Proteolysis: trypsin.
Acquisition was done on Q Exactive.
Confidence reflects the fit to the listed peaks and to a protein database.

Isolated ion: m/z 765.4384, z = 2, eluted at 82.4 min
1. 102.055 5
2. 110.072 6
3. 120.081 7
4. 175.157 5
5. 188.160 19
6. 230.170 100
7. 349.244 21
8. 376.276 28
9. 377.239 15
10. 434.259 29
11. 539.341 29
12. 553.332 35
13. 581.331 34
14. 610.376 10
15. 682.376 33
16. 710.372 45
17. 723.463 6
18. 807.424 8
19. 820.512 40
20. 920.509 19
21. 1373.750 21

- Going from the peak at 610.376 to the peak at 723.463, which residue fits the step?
  Observed difference: 113.087. Matching residue: leucine or isoleucine (L/I). Residue mass: 113.084.

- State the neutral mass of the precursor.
  Evaluating 2 × (m/z − 1.00728) gives 1528.862 Da.

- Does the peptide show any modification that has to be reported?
  Yes, the peptide has a TMT 6/10/11-plex tag on the N-terminus and a TMT 6/10/11-plex tag on K9.

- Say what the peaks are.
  {"y1 +K[TMT6plex]": 376.276, "y2 +Y": 539.341, "y3 +A": 610.376, "y4 +L": 723.463, "y5 +P": 820.512, "b1 +[TMT6plex]-F": 377.239, "b2 +G": 434.259, "b3 +F": 581.331, "b4 +E": 710.372, "b5 +P": 807.424, "b6 +L": 920.509, "a1": 349.244, "a3": 553.332, "a4": 682.376, "E immonium": 102.055, "F immonium": 120.081, "cleaved tag": 230.170}

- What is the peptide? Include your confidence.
  [TMT6plex]-FGFEPLAYK[TMT6plex] (prob. 99%)

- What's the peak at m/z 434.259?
  It is b2 at m/z 434.259: the first 2 residues (FG), charge 1+.

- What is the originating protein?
  4-hydroxyphenylpyruvate dioxygenase (hpd, Q6TGZ5), residues 40 to 48; it is shared, with other genes numbering 1.

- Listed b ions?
  b1, b2, b3, b4, b5 and b6.

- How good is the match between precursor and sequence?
  The mass error is -4.8 ppm, as the calculated m/z is 765.4420.